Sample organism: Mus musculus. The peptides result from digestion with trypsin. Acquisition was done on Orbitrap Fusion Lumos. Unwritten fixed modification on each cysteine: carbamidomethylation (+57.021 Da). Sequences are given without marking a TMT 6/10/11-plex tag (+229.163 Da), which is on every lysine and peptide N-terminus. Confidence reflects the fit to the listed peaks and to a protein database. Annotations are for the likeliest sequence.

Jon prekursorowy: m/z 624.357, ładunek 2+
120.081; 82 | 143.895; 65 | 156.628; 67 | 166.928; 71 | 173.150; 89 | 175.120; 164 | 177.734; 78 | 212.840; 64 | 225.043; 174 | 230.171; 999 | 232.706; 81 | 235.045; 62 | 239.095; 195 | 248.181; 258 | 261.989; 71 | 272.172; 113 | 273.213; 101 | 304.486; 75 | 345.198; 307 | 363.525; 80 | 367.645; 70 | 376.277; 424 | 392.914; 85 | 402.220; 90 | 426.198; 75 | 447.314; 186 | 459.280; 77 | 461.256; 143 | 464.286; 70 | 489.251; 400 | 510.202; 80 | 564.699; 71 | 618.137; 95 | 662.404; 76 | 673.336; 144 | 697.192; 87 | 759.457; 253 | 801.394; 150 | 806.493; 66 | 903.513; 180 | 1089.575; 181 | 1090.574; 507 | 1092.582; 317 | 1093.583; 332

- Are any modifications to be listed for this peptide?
  No, none to report.

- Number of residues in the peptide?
  The peptide is 8 residues long.

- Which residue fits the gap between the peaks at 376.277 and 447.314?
  Peak-to-peak difference 71.037; matches alanine (A), residue mass 71.037.

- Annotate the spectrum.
  whole tag at 230.171; y1 at 376.277; b3 at 489.251; b1 at 345.198; y5 at 759.457; y2 at 447.314; y7 at 903.513; b6 at 801.394; b5 at 673.336; a3 at 461.256; b2 at 402.220; y4 at 662.404

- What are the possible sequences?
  {"DGSPSQAK": "99%"}